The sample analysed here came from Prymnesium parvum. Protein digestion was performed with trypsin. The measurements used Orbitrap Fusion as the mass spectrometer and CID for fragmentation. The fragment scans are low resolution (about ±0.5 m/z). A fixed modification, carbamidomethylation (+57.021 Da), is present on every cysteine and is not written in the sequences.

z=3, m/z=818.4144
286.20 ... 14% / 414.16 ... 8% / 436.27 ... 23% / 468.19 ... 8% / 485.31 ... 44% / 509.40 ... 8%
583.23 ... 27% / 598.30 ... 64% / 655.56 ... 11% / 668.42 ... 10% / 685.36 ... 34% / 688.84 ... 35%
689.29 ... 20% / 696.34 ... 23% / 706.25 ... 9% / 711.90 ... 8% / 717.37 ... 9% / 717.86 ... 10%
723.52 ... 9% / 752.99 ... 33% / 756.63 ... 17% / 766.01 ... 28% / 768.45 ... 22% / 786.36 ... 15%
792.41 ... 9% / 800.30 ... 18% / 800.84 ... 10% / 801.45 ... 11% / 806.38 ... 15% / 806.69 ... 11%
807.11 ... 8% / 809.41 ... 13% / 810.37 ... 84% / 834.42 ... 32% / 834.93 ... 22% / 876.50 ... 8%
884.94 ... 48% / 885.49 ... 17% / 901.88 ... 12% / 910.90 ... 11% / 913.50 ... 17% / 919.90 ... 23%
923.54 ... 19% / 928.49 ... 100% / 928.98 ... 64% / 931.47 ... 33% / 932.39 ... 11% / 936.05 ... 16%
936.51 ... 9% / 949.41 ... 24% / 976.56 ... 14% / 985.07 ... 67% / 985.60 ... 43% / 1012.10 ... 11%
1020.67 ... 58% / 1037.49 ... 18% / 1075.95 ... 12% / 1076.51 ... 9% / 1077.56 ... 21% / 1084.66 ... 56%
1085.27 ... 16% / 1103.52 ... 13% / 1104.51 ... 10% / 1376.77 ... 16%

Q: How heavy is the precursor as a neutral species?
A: 2452.221 Da, i.e. (m/z − 1.00728) × 3.

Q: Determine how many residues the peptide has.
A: Peptide length = 22 residues.

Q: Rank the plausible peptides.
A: DAVQALSTYKPELNLNIM(+15.99)GMTK
Match confidence: strong, 85%
Alternative assignments: DAVQALSTYKPELNLNIMGM(+15.99)TK (very weak, 10%)
The site of the modification is ambiguous.

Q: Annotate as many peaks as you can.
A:
* 436.27 = y4
* 583.23 = y5
* 696.34 = y6
* 810.37 = y7
* 923.54 = y8
* 1037.49 = y9
* 1376.77 = y12
* 688.84 = y12++
* 752.99 = y13++
* 834.42 = y14++
* 884.94 = y15++
* 928.49 = y16++
* 985.07 = y17++
* 1020.67 = y18++
* 1084.66 = y19++
* 723.52 = y19+++
* 286.20 = b3
* 414.16 = b4
* 485.31 = b5
* 598.30 = b6
* 685.36 = b7
* 786.36 = b8
* 949.41 = b9
* 1077.56 = b10
* 766.01 = b14++
* 936.05 = b17++
* 1103.52 = b20++
* 792.41 = y7-H2O
* 468.19 = b5-NH3
* 768.45 = b8-H2O
* 931.47 = b9-H2O

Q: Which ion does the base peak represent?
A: m/z 928.49 is identified as y16++, representing the last 16 residues (STYKPELNLNIMGMTK), charge 2+.

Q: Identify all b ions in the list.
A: b3, b4, b5, b6, b7, b8, b9, b10, b14, b17 and b20.